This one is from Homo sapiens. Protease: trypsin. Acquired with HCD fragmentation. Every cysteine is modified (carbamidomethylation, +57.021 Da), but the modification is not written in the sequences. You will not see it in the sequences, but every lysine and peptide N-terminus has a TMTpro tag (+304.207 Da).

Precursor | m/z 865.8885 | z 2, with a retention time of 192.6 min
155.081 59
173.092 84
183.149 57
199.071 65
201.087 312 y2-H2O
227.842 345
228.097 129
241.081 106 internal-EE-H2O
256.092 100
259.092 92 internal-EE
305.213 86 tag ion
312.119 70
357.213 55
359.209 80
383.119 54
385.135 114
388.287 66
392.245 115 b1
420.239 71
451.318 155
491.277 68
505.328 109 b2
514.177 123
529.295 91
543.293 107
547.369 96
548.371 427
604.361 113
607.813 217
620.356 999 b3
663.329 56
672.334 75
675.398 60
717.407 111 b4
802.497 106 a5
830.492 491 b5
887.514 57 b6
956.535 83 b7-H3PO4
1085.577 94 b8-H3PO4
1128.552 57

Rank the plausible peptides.
SLDPLGS[+79.9663]EEEAEA - 0.99

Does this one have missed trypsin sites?
It has none.

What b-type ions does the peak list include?
b1, b2, b3, b4, b5 and b6.

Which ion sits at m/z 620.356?
The m/z 620.356 peak is b3, meaning the first 3 residues (SLD), charge 1+.